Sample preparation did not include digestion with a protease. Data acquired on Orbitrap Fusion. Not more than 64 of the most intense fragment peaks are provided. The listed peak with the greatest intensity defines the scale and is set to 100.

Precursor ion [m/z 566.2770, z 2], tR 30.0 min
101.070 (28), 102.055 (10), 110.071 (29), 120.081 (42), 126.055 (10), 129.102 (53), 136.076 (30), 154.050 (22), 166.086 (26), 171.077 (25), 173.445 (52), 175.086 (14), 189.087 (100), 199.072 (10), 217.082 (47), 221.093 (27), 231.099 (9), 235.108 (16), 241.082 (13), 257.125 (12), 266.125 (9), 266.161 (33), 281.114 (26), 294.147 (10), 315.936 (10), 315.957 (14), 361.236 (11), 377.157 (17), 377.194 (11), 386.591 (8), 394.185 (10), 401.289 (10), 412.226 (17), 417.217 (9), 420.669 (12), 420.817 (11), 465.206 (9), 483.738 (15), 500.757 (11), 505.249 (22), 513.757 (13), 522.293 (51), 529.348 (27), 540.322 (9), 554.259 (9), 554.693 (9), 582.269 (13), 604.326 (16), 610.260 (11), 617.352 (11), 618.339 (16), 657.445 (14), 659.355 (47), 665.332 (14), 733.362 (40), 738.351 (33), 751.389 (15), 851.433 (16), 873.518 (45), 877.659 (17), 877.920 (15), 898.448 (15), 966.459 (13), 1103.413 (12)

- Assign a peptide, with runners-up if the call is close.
  SEQQHKLDF
Conf.: firm, 99%

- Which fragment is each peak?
  101.07: Q immonium, 102.06: E immonium, 110.07: H immonium, 120.08: F immonium, 166.09: y1, 189.09: a2, 199.07: b2-H2O, 217.08: b2, 281.11: y2, 394.19: internal QQH, 417.22: b7-H2O^2+, 483.74: b8^2+, 513.76: y8-H2O^2+, 522.29: y4, 610.26: b5, 659.36: y5, 738.35: b6, 851.43: b7, 898.45: y7-NH3, 966.46: b8

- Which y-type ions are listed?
  y1, y2, y4 and y5.

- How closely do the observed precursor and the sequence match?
  By calculation the m/z is 566.2751, which means an error of +3.4 ppm.

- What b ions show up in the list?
  b2, b5, b6, b7 and b8.

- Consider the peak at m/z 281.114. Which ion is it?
  The ion y2 accounts for m/z 281.114: the last 2 residues (DF), charge 1+.